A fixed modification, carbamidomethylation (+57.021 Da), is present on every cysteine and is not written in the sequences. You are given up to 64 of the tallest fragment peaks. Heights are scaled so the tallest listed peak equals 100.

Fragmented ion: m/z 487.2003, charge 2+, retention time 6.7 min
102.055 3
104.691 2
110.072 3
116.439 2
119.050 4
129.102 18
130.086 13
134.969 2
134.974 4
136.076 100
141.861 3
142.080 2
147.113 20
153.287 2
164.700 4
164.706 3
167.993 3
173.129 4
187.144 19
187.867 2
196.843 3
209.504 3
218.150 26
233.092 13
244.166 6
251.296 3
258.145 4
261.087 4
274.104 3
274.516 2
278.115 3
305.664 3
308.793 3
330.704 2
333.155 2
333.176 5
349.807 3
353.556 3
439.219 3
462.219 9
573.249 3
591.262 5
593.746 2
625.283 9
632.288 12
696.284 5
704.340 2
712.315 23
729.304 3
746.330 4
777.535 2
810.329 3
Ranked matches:
1. YNSM(+15.99)EDAK 0.99
Calculated mass: 972.3859 Da
Error: +0.2 ppm
Matched intensity: 58%
Bonds covered: 6 of 7
Species: Mus musculus
Observed mass: 972.386 Da
Peaks accounted for:
102.055 3 E immonium
104.691 2 none
110.072 3 none
116.439 2 none
119.050 4 none
129.102 18 y1-H2O+
130.086 13 y1-NH3+
134.969 2 none
134.974 4 none
136.076 100 Y immonium
141.861 3 none
142.080 2 none
147.113 20 y1+
153.287 2 none
164.700 4 none
164.706 3 none
167.993 3 none
173.129 4 none
187.144 19 none
187.867 2 none
196.843 3 none
209.504 3 none
218.150 26 y2+
233.092 13 none
244.166 6 none
251.296 3 none
258.145 4 none
261.087 4 b2-NH3+
274.104 3 none
274.516 2 none
278.115 3 b2+
305.664 3 none
308.793 3 none
330.704 2 none
333.155 2 none
333.176 5 y3+
349.807 3 none
353.556 3 none
439.219 3 none
462.219 9 y4+
573.249 3 none
591.262 5 none
593.746 2 none
625.283 9 none
632.288 12 y6-CH4SO+
696.284 5 y6+
704.340 2 none
712.315 23 none
729.304 3 none
746.330 4 y7-CH4SO+
777.535 2 none
810.329 3 y7+

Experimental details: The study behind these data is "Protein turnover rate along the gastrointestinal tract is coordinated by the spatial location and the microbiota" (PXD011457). This sample is of Mus musculus origin. The sample: fraction: SAX fraction pH 3. The enzyme used for digestion was trypsin. Note that fragmentation was by HCD.